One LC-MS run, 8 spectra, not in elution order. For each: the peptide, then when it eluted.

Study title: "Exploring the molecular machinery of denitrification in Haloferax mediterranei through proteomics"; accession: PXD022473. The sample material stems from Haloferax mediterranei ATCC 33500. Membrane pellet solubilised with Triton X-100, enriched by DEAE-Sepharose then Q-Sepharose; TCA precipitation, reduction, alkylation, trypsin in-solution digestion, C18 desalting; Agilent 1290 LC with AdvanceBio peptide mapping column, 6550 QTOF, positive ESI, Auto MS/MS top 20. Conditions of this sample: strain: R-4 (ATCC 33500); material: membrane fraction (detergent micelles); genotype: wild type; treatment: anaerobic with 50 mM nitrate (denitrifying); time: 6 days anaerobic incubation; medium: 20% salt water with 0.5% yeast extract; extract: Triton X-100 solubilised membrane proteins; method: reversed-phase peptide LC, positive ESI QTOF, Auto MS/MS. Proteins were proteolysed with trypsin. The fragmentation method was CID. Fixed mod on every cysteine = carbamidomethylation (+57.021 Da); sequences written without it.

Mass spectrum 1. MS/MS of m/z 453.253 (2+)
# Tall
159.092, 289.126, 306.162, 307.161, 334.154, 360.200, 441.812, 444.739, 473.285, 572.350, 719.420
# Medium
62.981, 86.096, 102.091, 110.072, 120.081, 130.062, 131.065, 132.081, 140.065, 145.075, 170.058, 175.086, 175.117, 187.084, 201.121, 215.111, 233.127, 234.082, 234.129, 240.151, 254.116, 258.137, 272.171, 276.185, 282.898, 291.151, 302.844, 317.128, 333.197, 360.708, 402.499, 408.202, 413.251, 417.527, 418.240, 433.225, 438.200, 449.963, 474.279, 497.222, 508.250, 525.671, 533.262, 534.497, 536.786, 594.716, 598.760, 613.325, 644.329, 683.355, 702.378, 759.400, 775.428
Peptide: WFVIGQR
ID confidence: high
Close rivals: none
Explained peaks: 306.162 [a2] | 572.350 [y5] | 444.739 [parent-17^2+] | 473.285 [y4] | 334.154 [b2] | 159.092 [W immonium] | 719.420 [y6] | 360.200 [y3] | 86.096 [L/I immonium] | 175.117 [y1] | 433.225 [b3] | 120.081 [F immonium]
Recorded at 64.0 min

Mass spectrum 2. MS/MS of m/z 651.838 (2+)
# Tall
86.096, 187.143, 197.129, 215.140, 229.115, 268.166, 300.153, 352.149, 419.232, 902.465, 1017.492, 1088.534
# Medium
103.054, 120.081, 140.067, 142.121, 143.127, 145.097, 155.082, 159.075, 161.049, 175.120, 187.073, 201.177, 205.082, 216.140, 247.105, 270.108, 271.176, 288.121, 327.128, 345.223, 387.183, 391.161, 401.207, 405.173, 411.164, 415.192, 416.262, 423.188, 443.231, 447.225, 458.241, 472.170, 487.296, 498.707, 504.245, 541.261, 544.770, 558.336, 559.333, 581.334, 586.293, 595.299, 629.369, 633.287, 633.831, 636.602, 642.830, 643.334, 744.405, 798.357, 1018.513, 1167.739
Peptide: ITADGTDAAAAGLR
ID confidence: high
Close rivals: none
Explained peaks: 86.096 [L/I immonium] | 215.140 [b2] | 1088.534 [y12] | 187.143 [a2] | 197.129 [b2-18] | 1017.492 [y11] | 268.166 [b3-18] | 902.465 [y10] | 744.405 [y8] | 558.336 [y6] | 629.369 [y7] | 595.299 [y13^2+] | 643.334 [parent-17^2+] | 416.262 [y4] | 401.207 [b4] | 175.120 [y1] | 642.830 [parent-18^2+] | 487.296 [y5] | 345.223 [y3] | 544.770 [y12^2+] | 270.108 [internal-TAD-18] | 271.176 [y2-17] | 443.231 [y10-17^2+] | 798.357 [b9-18] | 159.075 [internal-GT] | 586.293 [y13-18^2+] | 541.261 [b6-18] | 187.073 [internal-AD] | 288.121 [internal-TAD]
Recorded at 36.8 min

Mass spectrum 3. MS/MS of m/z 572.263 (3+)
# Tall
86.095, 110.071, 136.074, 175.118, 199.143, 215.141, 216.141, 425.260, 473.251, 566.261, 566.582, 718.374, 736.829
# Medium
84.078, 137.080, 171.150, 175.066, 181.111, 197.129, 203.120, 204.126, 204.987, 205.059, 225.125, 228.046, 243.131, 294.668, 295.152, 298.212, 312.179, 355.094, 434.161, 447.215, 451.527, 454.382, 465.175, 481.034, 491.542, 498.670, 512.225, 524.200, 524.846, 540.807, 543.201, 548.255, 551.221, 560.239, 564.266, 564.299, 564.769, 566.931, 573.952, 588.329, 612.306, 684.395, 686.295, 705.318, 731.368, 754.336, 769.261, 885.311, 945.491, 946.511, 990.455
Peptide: ELTDEHADSEYLHR
ID confidence: high
Close rivals: none
Explained peaks: 566.261 [parent-18^3+] | 736.829 [y12^2+] | 175.118 [y1] | 215.141 [a2] | 425.260 [y3] | 566.582 [parent-17^3+] | 86.095 [L/I immonium] | 110.071 [H immonium] | 136.074 [Y immonium] | 564.769 [y9^2+ isotope] | 564.266 [y9^2+] | 225.125 [b2-18] | 312.179 [y2] | 295.152 [y2-17] | 990.455 [y8] | 686.295 [y11^2+] | 243.131 [b2] | 294.668 [y4^2+] | 588.329 [y4]
Recorded at 33.8 min

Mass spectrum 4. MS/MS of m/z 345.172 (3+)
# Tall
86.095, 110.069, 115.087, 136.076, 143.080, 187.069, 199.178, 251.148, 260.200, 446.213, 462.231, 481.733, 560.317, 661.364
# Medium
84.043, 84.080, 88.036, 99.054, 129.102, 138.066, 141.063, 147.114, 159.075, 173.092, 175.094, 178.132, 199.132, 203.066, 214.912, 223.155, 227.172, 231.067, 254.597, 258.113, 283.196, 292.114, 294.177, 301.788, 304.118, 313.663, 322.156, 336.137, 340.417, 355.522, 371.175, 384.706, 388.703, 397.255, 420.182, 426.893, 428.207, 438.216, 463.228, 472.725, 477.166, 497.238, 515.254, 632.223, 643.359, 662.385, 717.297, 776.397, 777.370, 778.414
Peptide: AADDTYHLK
ID confidence: high
Close rivals: none
Explained peaks: 115.087 [a2] | 143.080 [b2] | 481.733 [y8^2+] | 446.213 [y7^2+] | 260.200 [y2] | 86.095 [L/I immonium] | 560.317 [y4] | 110.069 [H immonium] | 251.148 [internal-HL] | 136.076 [Y immonium] | 661.364 [y5] | 397.255 [y3] | 147.114 [y1] | 776.397 [y6] | 84.080 [K-17 immonium] | 223.155 [internal-HL-28] | 199.132 [y3^2+] | 472.725 [y8-18^2+] | 643.359 [y5-18] | 258.113 [b3] | 388.703 [y6^2+] | 129.102 [y1-18]
Recorded at 18.8 min

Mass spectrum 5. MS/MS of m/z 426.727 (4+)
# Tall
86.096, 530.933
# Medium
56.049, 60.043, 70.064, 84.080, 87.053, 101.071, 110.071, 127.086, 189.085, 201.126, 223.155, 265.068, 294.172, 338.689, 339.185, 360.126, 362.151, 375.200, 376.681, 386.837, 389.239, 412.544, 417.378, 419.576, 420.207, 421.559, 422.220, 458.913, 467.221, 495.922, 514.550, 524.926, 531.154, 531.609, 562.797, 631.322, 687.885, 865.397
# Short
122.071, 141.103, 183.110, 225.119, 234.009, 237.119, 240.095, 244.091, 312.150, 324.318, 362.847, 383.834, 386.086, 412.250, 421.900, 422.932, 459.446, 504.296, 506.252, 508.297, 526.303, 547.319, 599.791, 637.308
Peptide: LSEIHINEQNHTIR
ID confidence: high
Close rivals: none
Explained peaks: 86.096 [L/I immonium] | 530.933 [y13^3+] | 110.071 [H immonium] | 458.913 [y11^3+] | 101.071 [Q immonium] | 562.797 [y9^2+] | 631.322 [y10^2+] | 422.220 [parent-18^4+] | 201.126 [b2] | 467.221 [internal-SEIH] | 183.110 [b2-18] | 244.091 [internal-NE] | 508.297 [y4-18] | 526.303 [y4] | 312.150 [b3-18] | 506.252 [y8^2+]
Recorded at 38.0 min

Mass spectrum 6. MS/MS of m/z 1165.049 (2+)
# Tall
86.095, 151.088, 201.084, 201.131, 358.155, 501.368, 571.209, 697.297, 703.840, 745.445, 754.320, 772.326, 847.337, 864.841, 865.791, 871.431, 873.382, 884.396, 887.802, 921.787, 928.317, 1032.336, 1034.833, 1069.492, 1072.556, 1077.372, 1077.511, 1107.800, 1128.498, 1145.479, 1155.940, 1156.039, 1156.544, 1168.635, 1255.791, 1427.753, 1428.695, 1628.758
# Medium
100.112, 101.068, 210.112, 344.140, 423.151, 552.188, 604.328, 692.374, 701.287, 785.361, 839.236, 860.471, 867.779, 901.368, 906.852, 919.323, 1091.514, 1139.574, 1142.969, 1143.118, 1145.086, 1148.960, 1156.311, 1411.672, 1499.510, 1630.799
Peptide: EEVDDIAEQVEPDDEDLLKK
ID confidence: high
Close rivals: none
Explained peaks: 1156.544 [parent-17^2+] | 1156.039 [parent-18^2+] | 754.320 [b7-18] | 1072.556 [y9] | 358.155 [b3] | 1428.695 [y12] | 86.095 [L/I immonium] | 1128.498 [b10] | 501.368 [y4] | 1628.758 [y14] | 871.431 [y15^2+] | 745.445 [y6] | 772.326 [b7] | 901.368 [b8] | 344.140 [internal-EVD] | 1411.672 [y12-17] | 101.068 [Q immonium] | 1091.514 [y19-18^2+] | 860.471 [y7] | 701.287 [b6]
Recorded at 67.0 min

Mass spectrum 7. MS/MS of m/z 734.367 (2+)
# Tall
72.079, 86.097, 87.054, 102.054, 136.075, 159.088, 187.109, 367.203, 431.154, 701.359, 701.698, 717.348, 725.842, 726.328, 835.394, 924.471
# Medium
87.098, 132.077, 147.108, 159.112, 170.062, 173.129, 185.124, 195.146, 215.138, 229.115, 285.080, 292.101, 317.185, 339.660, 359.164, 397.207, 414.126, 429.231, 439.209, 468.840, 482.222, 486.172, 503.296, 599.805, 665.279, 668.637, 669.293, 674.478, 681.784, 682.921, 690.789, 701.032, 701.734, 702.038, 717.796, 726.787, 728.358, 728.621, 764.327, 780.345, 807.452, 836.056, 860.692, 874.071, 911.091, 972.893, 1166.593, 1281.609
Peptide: WDELTELVDGYK
ID confidence: fairly high
Close rivals: none
Explained peaks: 86.097 [L/I immonium] | 72.079 [V immonium] | 924.471 [y8] | 136.075 [Y immonium] | 725.842 [parent-17^2+] | 102.054 [E immonium] | 431.154 [b3] | 367.203 [y3] | 1281.609 [y11] | 482.222 [y4] | 1166.593 [y10] | 87.098 [L/I immonium isotope]
Recorded at 83.6 min

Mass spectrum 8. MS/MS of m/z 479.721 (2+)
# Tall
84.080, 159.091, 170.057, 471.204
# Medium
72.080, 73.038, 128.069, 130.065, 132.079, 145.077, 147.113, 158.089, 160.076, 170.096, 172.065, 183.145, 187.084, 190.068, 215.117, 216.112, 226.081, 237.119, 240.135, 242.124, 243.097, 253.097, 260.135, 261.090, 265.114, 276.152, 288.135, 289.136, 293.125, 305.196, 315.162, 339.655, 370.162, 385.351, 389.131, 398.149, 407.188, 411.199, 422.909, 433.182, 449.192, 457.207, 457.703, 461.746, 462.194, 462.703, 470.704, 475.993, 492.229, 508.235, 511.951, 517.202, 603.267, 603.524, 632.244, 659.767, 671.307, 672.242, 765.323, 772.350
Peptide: WTYTMEK
ID confidence: high
Close rivals: none
Explained peaks: 159.091 [W immonium] | 471.204 [parent-17^2+] | 84.080 [K-17 immonium] | 671.307 [y5] | 772.350 [y6] | 147.113 [y1] | 260.135 [a2] | 288.135 [b2] | 508.235 [y4] | 433.182 [b3-18] | 276.152 [y2]
Recorded at 39.5 min